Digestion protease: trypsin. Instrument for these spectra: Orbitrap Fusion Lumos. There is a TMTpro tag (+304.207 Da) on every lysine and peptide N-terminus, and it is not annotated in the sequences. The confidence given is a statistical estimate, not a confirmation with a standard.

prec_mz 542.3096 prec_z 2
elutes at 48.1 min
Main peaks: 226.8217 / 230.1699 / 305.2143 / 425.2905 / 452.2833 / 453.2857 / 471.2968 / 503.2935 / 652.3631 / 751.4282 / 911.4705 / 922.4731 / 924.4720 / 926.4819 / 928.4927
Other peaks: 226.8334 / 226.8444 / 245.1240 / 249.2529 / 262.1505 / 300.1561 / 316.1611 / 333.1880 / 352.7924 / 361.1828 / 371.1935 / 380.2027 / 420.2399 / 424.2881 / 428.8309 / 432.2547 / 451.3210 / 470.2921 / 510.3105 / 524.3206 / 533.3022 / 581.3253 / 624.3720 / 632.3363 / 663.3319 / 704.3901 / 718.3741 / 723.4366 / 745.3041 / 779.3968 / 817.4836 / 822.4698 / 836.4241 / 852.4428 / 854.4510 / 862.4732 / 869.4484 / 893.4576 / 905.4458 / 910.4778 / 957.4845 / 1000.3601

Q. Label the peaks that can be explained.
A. 262.1505 -> y2+ +SR, 333.1880 -> y3+ +A, 432.2547 -> y4+ +V, 503.2935 -> y5+ +A, 632.3363 -> y6+ +E, 452.2833 -> b1+ +F, 581.3253 -> b2+ +E, 652.3631 -> b3+ +A, 751.4282 -> b4+ +V, 822.4698 -> b5+ +A, 245.1240 -> y2-NH3+, 316.1611 -> y3-NH3+, 424.2881 -> a1+, 624.3720 -> a3+, 723.4366 -> a4+, 533.3022 -> precursor-H2O++, 300.1561 -> internal-EAV, 371.1935 -> internal-EAVA, 305.2143 -> whole tag

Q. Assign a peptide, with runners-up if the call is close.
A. FEAVASR (98%)

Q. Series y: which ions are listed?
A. y2, y3, y4, y5 and y6.

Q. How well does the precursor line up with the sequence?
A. theoretical_mz=542.3095; error=+0.1 ppm.

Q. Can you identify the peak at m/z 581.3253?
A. The peak at m/z 581.3253 is the ion b2+, which here means the first 2 residues (FE), charge 1+.